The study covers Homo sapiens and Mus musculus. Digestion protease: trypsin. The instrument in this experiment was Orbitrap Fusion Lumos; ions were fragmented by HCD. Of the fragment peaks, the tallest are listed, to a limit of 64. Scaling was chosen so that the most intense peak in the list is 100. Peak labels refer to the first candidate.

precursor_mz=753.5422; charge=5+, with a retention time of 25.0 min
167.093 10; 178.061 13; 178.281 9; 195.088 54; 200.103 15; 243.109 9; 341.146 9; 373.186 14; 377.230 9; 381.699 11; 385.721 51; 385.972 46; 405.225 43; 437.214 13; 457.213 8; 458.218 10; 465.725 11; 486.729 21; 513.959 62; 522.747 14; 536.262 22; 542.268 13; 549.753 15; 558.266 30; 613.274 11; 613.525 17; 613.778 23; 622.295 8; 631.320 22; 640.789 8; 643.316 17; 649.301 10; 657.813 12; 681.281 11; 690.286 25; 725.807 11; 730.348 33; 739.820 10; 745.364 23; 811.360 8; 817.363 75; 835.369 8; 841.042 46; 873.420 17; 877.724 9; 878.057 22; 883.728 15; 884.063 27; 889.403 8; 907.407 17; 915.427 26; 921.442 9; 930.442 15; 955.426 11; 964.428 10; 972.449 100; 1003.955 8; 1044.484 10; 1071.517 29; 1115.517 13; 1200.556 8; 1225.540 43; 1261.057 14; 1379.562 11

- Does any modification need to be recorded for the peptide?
  Yes (carbamidomethylation on C15).

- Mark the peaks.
  y5 542.268
y6 +T 643.316
y7 +S 730.348
y9 +GQ 915.427
y9++ 458.218
y10 +G 972.449
y10++ 486.729
y11 +V 1071.517
y11++ 536.262
y12 +E 1200.556
y21++ 1003.955
y24++ +PC[Carbamidomethyl]W 1225.540
y24+++ 817.363
y25++ +A 1261.057
y25+++ 841.042
y26+++ +Q 883.728
y27+++ +A 907.407
y29+++ +GN 964.428
b2 +GH 195.088
b4 +PL 405.225
b6 +PE 631.320
b7 +N 745.364
b7++ 373.186
b8 +Q 873.420
b8++ 437.214
b9 +G 930.442
b9++ 465.725
b10 +N 1044.484
b10++ 522.747
b11 +A 1115.517
b11++ 558.266
b12++ +Q 622.295
b13++ +A 657.813
y10-NH3 955.426
b9-NH3++ 457.213
b11-NH3++ 549.753
b12-NH3++ 613.778
b13-NH3++ 649.301
a2 167.093
a4 377.230
internal AQ 200.103
internal NQ 243.109
internal PEN 341.146
y26+++ iso1 884.063

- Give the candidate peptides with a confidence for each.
  GHPLPENQGNAQAPC[Carbamidomethyl]WGRSSSSTGSEVGGQSTGSNHK, near certain, 99%

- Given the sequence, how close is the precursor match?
  A theoretical m/z of 753.5431 puts the error at -1.1 ppm.

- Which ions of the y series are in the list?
  y5, y6, y7, y9, y10, y11, y12, y21, y24, y25, y26, y27 and y29.